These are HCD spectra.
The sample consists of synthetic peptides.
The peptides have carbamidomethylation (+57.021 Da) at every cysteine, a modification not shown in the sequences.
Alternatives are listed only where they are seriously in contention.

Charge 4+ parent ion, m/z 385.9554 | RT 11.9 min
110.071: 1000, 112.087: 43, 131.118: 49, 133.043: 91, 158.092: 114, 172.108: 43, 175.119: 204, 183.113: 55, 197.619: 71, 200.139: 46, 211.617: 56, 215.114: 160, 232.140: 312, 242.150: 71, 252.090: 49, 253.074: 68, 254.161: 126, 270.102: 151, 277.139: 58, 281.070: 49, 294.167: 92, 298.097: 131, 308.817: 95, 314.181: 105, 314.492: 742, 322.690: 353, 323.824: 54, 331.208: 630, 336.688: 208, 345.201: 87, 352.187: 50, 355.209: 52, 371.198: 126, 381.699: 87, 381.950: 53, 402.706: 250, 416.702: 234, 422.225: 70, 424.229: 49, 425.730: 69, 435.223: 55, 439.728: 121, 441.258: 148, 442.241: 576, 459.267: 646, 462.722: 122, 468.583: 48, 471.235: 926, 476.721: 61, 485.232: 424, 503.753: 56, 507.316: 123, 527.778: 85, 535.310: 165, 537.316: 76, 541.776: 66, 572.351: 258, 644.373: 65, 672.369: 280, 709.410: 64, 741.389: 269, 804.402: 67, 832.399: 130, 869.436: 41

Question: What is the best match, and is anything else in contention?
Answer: HRQLHCHLQVGR (confidence 0.99)

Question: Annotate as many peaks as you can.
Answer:
immonium H: 110.071
immonium R-NH3: 112.087
immonium C(cam): 133.043
y1-NH3: 158.092
y1: 175.119
b3++: 211.617
y2-NH3: 215.114
y2: 232.140
int QL: 242.150
int HC-CO: 270.102
b2-NH3: 277.139
b2: 294.167
int HC: 298.097
y3-NH3: 314.181
b7+++: 323.824
y3: 331.208
b5++: 336.688
y6++: 355.209
p-NH3++++: 381.699
p-NH3++++ iso1: 381.950
b6++: 416.702
b3: 422.225
y7++: 435.223
y4-H2O: 441.258
y4-NH3: 442.241
y4: 459.267
y11+++: 468.583
b7-NH3++: 476.721
b7++: 485.232
y8++: 503.753
a4: 507.316
b4: 535.310
b8++: 541.776
y5: 572.351
a5: 644.373
b5: 672.369
y6: 709.410
a6: 804.402
b6: 832.399
y7: 869.436

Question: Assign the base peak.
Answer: The peak at m/z 110.071 belongs to immonium H, i.e. the immonium ion of histidine.

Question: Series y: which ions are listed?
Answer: y1, y2, y3, y4, y5, y6, y7, y8 and y11.